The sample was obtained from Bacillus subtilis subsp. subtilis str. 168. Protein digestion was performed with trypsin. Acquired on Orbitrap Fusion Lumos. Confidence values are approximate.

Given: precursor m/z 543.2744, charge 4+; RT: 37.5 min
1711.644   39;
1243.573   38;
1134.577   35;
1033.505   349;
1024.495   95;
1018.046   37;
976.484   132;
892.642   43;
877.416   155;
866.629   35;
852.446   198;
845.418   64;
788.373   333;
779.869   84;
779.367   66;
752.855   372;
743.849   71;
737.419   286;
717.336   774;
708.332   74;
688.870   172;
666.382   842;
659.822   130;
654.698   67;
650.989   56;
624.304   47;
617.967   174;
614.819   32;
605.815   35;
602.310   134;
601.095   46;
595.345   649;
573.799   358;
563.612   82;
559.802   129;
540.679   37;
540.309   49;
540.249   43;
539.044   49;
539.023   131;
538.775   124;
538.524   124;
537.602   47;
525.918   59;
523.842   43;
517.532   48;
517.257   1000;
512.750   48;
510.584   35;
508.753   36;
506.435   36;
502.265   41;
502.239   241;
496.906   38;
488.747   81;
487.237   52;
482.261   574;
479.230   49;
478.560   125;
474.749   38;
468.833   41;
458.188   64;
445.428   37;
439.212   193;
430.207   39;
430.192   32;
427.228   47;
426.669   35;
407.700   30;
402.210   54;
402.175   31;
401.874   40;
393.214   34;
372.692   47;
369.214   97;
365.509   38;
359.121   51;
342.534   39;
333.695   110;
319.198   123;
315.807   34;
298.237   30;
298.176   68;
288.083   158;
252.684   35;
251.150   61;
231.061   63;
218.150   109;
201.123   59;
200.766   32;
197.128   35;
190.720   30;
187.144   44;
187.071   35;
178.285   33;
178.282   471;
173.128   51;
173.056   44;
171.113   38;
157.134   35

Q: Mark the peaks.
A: b10 2+ (517.257), y6 (666.382), b14 2+ (717.336), y5 (595.345), y4 (482.261), b15 2+ (752.855), b11 2+ (573.799), b10 (1033.505), b16 2+ (788.373), y7 (737.419), b15 3+ (502.239), y8 (852.446), b8 2+ (439.212), b18 3+ (617.967), int(GDD) (288.083), b8 (877.416), b12 2+ (602.310), b9 (976.484), precursor-NH3 4+ (539.023), b13 2+ (659.822), b14 3+ (478.560), precursor-H2O 4+ (538.775), y3 (319.198), y6 2+ (333.695), y2 (218.150), y7 2+ (369.214), y10 (1024.495), b16-H2O 2+ 13C (779.869), b17 3+ (563.612), b9 2+ (488.747), b14-H2O 2+ (708.332), b15-H2O 2+ (743.849), y5 2+ (298.176), b16-H2O 2+ (779.367), int(DD) (231.061), int(IH) (251.150), b16 3+ (525.918), y2-NH3 (201.123), b12 3+ 13C (402.210), int(GDDA) (359.121), y10 2+ (512.750), b7-H2O 2+ (372.692), a2 (187.144), int(GD) (173.056), b12 3+ (401.874), b8-H2O 2+ (430.207), int(GI) (171.113), b2-H2O (197.128), int(DA) (187.071)

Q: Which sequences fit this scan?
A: TIHHSSVDVGIGDDAALYTAK
Confidence: 99%

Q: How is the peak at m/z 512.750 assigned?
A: The ion y10 2+ accounts for m/z 512.750: the last 10 residues (GDDAALYTAK), charge 2+.

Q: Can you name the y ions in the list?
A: y2, y3, y4, y5, y6, y7, y8 and y10.

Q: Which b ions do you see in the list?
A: b8, b9, b10, b11, b12, b13, b14, b15, b16, b17 and b18.